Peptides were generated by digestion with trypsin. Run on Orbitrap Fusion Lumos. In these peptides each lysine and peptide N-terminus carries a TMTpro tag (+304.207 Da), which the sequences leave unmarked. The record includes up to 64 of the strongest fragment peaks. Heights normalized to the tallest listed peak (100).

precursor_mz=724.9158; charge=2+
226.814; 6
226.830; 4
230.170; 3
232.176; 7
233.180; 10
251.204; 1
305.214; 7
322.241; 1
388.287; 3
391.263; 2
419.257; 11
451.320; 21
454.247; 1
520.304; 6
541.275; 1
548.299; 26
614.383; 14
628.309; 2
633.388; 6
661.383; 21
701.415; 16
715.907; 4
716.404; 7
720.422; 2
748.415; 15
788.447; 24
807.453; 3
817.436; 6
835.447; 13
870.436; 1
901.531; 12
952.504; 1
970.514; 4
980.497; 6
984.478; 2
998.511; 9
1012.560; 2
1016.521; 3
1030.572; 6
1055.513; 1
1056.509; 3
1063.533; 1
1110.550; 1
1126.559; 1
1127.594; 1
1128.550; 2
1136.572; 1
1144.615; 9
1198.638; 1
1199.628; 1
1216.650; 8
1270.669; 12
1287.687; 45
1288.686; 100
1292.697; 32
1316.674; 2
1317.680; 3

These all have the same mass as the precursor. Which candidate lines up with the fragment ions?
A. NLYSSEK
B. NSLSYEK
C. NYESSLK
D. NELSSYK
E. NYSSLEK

It's D: NELSSYK.

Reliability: confident, 99%
Matched peaks: cleaved tag 305.21, a_1 391.26, b_1 419.26, y_1 451.32, a_2 520.30, b_2 548.30, y_2 614.38, a_3 633.39, b_3 661.38, y_3 701.42, prec-18^2 715.91, prec-17^2 716.40, a_4 720.42, b_4 748.42, y_4 788.45, a_5 807.45, b_5-18 817.44, b_5 835.45, y_5 901.53, a_6 970.51, b_6-18 980.50, b_6 998.51, y_6-18 1012.56, y_6 1030.57